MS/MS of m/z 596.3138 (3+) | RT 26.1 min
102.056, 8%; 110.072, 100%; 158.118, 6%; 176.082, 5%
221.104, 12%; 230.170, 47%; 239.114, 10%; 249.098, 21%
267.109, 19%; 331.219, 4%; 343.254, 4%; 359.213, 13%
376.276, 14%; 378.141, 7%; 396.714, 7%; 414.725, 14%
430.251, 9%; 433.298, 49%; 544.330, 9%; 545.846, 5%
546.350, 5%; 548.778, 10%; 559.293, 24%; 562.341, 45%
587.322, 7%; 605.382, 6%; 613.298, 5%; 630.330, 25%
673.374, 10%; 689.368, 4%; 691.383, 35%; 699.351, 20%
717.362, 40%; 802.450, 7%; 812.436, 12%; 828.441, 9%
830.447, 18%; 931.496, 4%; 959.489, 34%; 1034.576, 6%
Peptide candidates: {"(tmt)-EAEASLEHEEGK(tmt)": "very high"}
Modifications: a TMT 6/10/11-plex tag on the N-terminus and a TMT 6/10/11-plex tag on K12
Formula: C70[13C]8H125N17[15N]2O28
Precursor error: +2.5 ppm
Precursor neutral mass: 1785.920 Da
Cleavage: one end was not made by the enzyme
Stretches of unproven order: none
Interpreted peaks:
mz,ion
376.276,y1
433.298,y2
562.341,y3
691.383,y4
828.441,y5
414.725,y5^2+
359.213,b1
430.251,b2
559.293,b3
630.330,b4
717.362,b5
830.447,b6
959.489,b7
548.778,b8^2+
613.298,b9^2+
544.330,y3-H2O
673.374,y4-H2O
699.351,b5-H2O
812.436,b6-H2O
331.219,a1
689.368,a5
802.450,a6
931.496,a7
239.114,internal EH-CO
249.098,internal EH-H2O
267.109,internal EH
102.056,imm. E
110.072,imm. H
230.170,tag ion

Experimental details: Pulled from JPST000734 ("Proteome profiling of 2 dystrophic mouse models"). The biological source of the sample is Mus musculus. Recorded for this sample: strain: C57BL/6 background; material: tibialis anterior muscle; health: mixed: healthy and Duchenne muscular dystrophy models; time: 16 weeks of age; multiplexed genotypes: wild type, mdx, mdx52 (3 mice each); fraction: IEF fraction 35. The protease here was trypsin. Spectra were acquired by HCD fragmentation; the instrument was Q Exactive.